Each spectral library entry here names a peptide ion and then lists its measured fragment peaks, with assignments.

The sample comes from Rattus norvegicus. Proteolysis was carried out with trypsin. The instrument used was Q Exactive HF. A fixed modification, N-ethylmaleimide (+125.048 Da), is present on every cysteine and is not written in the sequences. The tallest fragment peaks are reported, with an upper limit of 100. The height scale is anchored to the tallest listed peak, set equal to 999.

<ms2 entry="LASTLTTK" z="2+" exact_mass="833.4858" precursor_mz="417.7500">
<masses>82.934 84.081 86.097 129.102 130.086 147.112 157.133 185.092 185.128 189.087 215.138 215.782 230.150 242.112 248.160 260.126 272.160 284.159 298.175 302.172 331.197 349.207 355.198 385.208 387.226 403.219 462.292 468.240 486.257 563.341 632.366 650.370 703.393 721.406</masses>
<heights>25 16 999 33 17 44 439 14 187 22 19 12 20 27 99 12 11 42 15 14 14 123 13 24 11 21 53 15 20 28 20 152 28 63</heights>
<label>"" "immonium K-NH3" "immonium L/I" "y(1)-H2O" "y(1)-NH3" "y(1)" "a(2)" "" "b(2)" "ST internal" "TL internal" "" "y(2)-H2O" "AST-H2O internal" "y(2)" "AST internal" "b(3)" "STL-H2O internal" "" "STL internal" "y(3)-H2O" "y(3)" "b(4)-H2O" "" "" "STLT internal" "y(4)" "" "" "y(5)" "" "y(6)" "y(7)-H2O" "y(7)"</label>
</ms2>
Confidence: 0.99

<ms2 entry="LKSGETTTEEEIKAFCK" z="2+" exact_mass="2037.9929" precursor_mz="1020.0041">
<masses>147.112 175.118 178.052 197.164 209.128 210.025 231.097 242.186 244.129 254.149 274.103 276.166 301.149 302.484 311.206 329.218 375.168 388.133 402.196 412.181 417.245 430.194 458.188 476.249 515.283 522.236 575.265 593.274 598.321 612.332 616.324 717.377 721.369 750.374 759.383 762.863 834.456 855.893 881.905 890.410 894.443 895.432 899.414 902.451 902.778 940.982 946.962 947.459 955.458 963.469 963.957 982.001 982.497 985.474 988.978 998.510 1001.994 1002.485 1003.470 1011.000 1046.521 1075.501 1076.501 1077.477 1092.542 1093.531 1110.551 1150.544 1168.072 1168.569 1169.539 1187.537 1189.553 1205.552 1221.580 1224.608 1276.584 1289.130 1289.630 1318.636 1322.630 1336.635 1353.176 1405.666 1423.664 1446.724 1447.749 1499.762 1500.733 1517.753 1524.723 1533.775 1653.750 1664.836 1710.781 1779.809 1780.764 1797.827 1799.796 1800.775</masses>
<heights>148 135 130 97 82 79 82 488 105 239 112 183 68 68 74 155 685 56 61 70 86 121 57 329 198 487 85 563 69 95 109 89 502 66 94 56 260 63 83 125 183 78 370 171 148 57 68 147 82 474 320 62 90 82 91 60 85 659 999 251 90 58 97 80 251 127 208 63 156 265 56 63 71 331 217 162 106 106 196 283 402 67 93 71 401 104 89 96 68 125 396 133 98 151 186 71 66 623 267 65</heights>
<label>"y(1)" "" "" "" "" "" "ET internal" "b(2)" "" "" "SGE internal" "" "" "" "b(3)-H2O" "b(3)" "y(2)" "EEE internal" "KSGE internal" "" "" "" "" "" "b(5)" "y(3)" "y(4)-H2O" "y(4)" "b(6)-H2O" "" "b(6)" "b(7)" "y(5)" "b(14)-H2O++" "b(14)++" "y(12)++" "y(6)" "y(14)++" "" "y(15)-H2O++" "" "" "y(15)++" "" "" "" "b(16)++" "b(9)" "" "y(16)++" "" "" "" "" "" "" "" "" "" "parent-H2O++" "" "y(8)-NH3" "b(10)" "" "y(8)" "" "" "" "" "" "" "b(11)-H2O" "" "b(11)" "y(9)" "" "" "" "" "b(12)" "y(10)" "" "" "y(11)-H2O" "y(11)" "b(13)" "" "b(14)-H2O" "b(14)-NH3" "b(14)" "y(12)" "" "y(13)" "b(15)" "y(14)" "y(15)-H2O" "" "y(15)" "" ""</label>
</ms2>
Confidence: 0.99

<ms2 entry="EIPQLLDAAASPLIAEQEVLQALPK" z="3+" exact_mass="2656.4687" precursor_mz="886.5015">
<masses>183.149 185.128 195.113 197.128 201.086 201.123 211.144 215.139 226.118 226.155 229.119 240.098 242.150 243.134 244.165 258.108 270.107 298.175 313.187 324.228 337.150 339.202 357.249 412.256 425.225 428.286 434.232 442.229 450.234 452.285 456.318 458.186 468.243 482.754 539.308 556.348 557.254 563.316 567.316 581.325 638.348 669.434 694.407 705.892 709.386 739.389 768.506 780.418 782.491 787.430 798.402 801.403 806.896 810.437 824.436 825.425 849.445 851.425 867.460 868.448 869.449 873.472 874.477 880.471 897.542 905.429 906.445 933.492 951.510 960.543 968.562 982.520 1008.563 1019.526 1022.550 1023.533 1025.596 1039.590 1042.588 1077.600 1091.568 1109.588 1133.491 1134.510 1154.640 1177.618 1190.664 1204.531 1225.679 1263.669 1265.682 1318.613 1319.613 1338.746 1339.726 1410.755 1411.741 1428.741 1429.719 1549.887</masses>
<heights>176 90 85 98 143 97 179 170 279 108 86 84 97 85 999 120 62 83 150 62 245 236 229 63 96 175 61 62 231 114 78 68 56 57 115 147 73 102 210 86 92 183 75 220 120 76 137 176 499 57 87 58 85 72 67 61 166 60 206 117 131 74 75 132 152 95 56 53 112 57 207 89 61 54 100 56 188 104 92 197 78 136 99 76 156 64 95 157 317 81 64 56 68 82 54 178 81 76 57 67</heights>
<label>"" "" "" "" "" "" "" "a(2)" "" "y(2)-H2O" "" "" "" "b(2)" "y(2)" "DAA internal" "" "SPL internal" "LQA internal" "PLI internal" "" "IPQ internal" "y(3)" "VLQA internal" "" "y(4)" "" "IAEQ internal" "b(4)-H2O" "IPQL internal" "" "AEQE internal" "b(4)" "" "y(5)-NH3" "y(5)" "" "b(5)-H2O" "PQLLD internal" "b(5)" "PQLLDA internal" "y(6)" "b(6)" "" "" "" "y(7)" "" "" "" "" "" "" "" "" "" "" "" "" "" "" "" "" "b(8)" "y(8)" "" "" "b(9)-H2O" "b(9)" "" "" "y(19)++" "y(9)-NH3" "" "b(10)" "" "y(9)" "" "" "" "b(11)-H2O" "b(11)" "" "" "y(10)" "" "" "" "y(11)" "" "" "" "" "y(12)" "" "" "" "" "" ""</label>
</ms2>
Confidence: 0.99

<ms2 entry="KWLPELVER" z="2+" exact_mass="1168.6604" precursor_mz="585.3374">
<masses>84.045 84.081 86.091 86.097 101.071 101.108 102.055 110.071 115.087 120.081 121.621 129.102 130.065 130.086 132.080 136.075 139.087 144.081 147.112 151.086 158.092 159.091 168.113 169.133 170.060 175.119 183.149 185.165 187.143 197.164 199.072 199.107 200.140 201.122 209.128 210.024 211.144 213.087 227.102 228.133 244.128 254.149 255.148 260.196 267.109 269.196 270.158 272.175 281.197 287.185 288.201 297.170 298.154 299.206 300.169 304.161 315.181 340.187 344.144 357.214 371.708 374.240 400.271 401.270 403.228 410.255 411.243 412.253 428.264 439.254 453.268 487.323 514.298 516.314 543.746 544.249 568.295 576.823 608.275 608.773 619.341 643.413 645.353 649.790 650.292 673.289 681.789 682.283 700.361 725.378 730.442 742.407 815.391 842.457 855.491 940.459 941.483 949.429 950.435 1041.571</masses>
<heights>66 683 19 384 21 119 71 161 16 73 15 702 51 24 15 95 40 15 61 28 27 149 45 19 65 227 26 20 22 203 20 18 27 19 48 14 17 30 41 39 27 31 26 28 20 21 71 74 152 33 33 26 205 53 23 22 80 61 22 25 71 41 49 17 20 81 41 16 138 31 14 53 22 110 30 30 26 32 60 84 14 17 32 23 28 66 72 81 18 35 29 999 16 16 442 15 19 28 29 275</heights>
<label>"immonium E-H2O" "immonium K-NH3" "" "immonium L/I" "" "a(1)" "immonium E" "" "" "" "" "" "" "" "" "" "" "" "" "" "y(1)-NH3" "immonium W" "" "" "" "y(1)" "LP-CO internal" "" "" "" "" "PE-CO internal" "" "" "" "" "LP internal" "" "PE internal" "" "" "" "" "" "" "" "" "WL-CO internal" "" "a(2)" "" "b(2)-H2O" "b(2)-NH3" "" "WL internal" "y(2)" "b(2)" "LPE internal" "" "" "y(6)++" "" "a(3)" "" "y(3)" "b(3)-H2O" "b(3)-NH3" "" "b(3)" "PELV internal" "LPEL internal" "" "" "y(4)" "" "" "PELVE internal" "parent-NH3++" "" "" "" "" "y(5)" "" "" "" "" "" "" "y(6)-NH3" "" "y(6)" "" "" "y(7)" "" "" "" "" "y(8)"</label>
</ms2>
Confidence: 0.99